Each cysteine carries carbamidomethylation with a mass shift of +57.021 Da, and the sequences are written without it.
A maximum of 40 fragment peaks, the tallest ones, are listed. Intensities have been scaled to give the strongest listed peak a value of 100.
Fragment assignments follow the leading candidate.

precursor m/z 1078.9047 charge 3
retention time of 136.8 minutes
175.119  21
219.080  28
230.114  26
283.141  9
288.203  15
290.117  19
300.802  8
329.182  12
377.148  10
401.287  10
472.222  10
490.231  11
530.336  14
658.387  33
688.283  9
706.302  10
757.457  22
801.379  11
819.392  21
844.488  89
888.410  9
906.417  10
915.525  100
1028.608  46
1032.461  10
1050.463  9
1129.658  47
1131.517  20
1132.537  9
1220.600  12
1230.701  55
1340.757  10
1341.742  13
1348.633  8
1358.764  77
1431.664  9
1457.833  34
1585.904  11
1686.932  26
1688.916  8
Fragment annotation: 175.12 -> y1 +R | 288.20 -> y2 +L | 401.29 -> y3 +L | 658.39 -> y5 +QE | 757.46 -> y6 +V | 844.49 -> y7 +S | 915.53 -> y8 +A | 1028.61 -> y9 +L | 1129.66 -> y10 +T | 1230.70 -> y11 +T | 1358.76 -> y12 +Q | 1457.83 -> y13 +V | 1585.90 -> y14 +Q | 1686.93 -> y15 +T | 219.08 -> b2 +M[Oxidation]A | 290.12 -> b3 +A | 377.15 -> b4 +S | 490.23 -> b5 +L | 706.30 -> b7 +SE | 819.39 -> b8 +L | 906.42 -> b9 +S | 1348.63 -> b14 | 1340.76 -> y12-H2O | 1341.74 -> y12-NH3 | 472.22 -> b5-H2O | 801.38 -> b8-H2O | 888.41 -> b9-H2O | 1032.46 -> b11-H2O | 1431.66 -> b15-H2O | 230.11 -> QT internal | 329.18 -> QTV internal
Best hit: M[Oxidation]AASLSELSGSVAQTVTQVQTTLASVQELLR
Conf.: secure, 99%
Mods: oxidation on M1 | Precursor mass error: +3.4 ppm | Organism: Rattus norvegicus

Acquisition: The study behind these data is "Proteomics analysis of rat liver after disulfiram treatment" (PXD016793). Species of origin: Rattus norvegicus. Recorded for this sample: strain: Sprague-Dawley; material: liver; treatment: disulfiram; dose: 100 mg/kg body weight; medium: standard diet; time: 12 weeks. Cleavage enzyme: trypsin. The spectra come from Q Exactive, and fragmentation was by HCD.